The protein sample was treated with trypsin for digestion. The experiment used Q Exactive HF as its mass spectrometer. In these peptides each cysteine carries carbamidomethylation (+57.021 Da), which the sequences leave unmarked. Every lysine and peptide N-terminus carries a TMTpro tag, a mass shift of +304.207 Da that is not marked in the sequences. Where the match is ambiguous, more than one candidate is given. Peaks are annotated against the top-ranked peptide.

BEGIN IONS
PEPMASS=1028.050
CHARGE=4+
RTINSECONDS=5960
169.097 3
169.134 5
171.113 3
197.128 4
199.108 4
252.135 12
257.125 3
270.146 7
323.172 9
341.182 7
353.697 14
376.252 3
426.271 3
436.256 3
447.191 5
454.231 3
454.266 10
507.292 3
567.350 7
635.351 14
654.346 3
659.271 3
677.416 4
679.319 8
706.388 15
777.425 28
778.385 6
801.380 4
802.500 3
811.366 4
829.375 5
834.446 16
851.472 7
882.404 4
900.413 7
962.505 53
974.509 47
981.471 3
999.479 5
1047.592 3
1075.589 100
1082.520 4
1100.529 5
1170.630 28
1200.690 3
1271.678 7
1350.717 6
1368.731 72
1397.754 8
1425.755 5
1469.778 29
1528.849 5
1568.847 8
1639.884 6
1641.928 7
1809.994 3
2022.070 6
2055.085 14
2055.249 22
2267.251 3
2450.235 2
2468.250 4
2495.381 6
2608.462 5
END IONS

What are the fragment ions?
679.319 → y_6
778.385 → y_7
974.509 → y_9
1170.630 → y_11
1271.678 → y_12
1368.731 → y_13
1469.778 → y_14
1568.847 → y_15
1639.884 → y_16
1809.994 → y_18
2022.070 → y_20
2468.250 → y_24
376.252 → b_1
507.292 → b_2
635.351 → b_3
706.388 → b_4
777.425 → b_5
834.446 → b_6
962.505 → b_7
1075.589 → b_8
1528.849 → b_13
1641.928 → b_14
1350.717 → y_13-H2O
2450.235 → y_24-H2O
1397.754 → b_12-H2O
1047.592 → a_8
2055.085 → precursor++
169.097 → PA internal
169.134 → PV-CO internal
171.113 → GL internal
197.128 → PV internal
199.108 → PT internal
252.135 → PAT-H2O internal
257.125 → AGQ internal
270.146 → PAT internal
341.182 → PATA internal
447.191 → PTM(ox)T internal
454.231 → PDGLA internal
454.266 → PATAL internal
567.350 → PATALL internal
659.271 → PTM(ox)TPD internal

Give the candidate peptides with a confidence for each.
AMQAAGQIPATALLPTM(ox)TPDGLAVTPTPVPVVGSQMTR (near certain, 99%)

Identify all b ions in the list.
b1, b2, b3, b4, b5, b6, b7, b8, b13 and b14.

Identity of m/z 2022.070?
The peak at m/z 2022.070 is assigned to y_20, which represents the last 20 residues (PDGLAVTPTPVPVVGSQMTR), charge 1+.

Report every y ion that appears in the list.
y6, y7, y9, y11, y12, y13, y14, y15, y16, y18, y20 and y24.

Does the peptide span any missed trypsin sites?
No site was missed.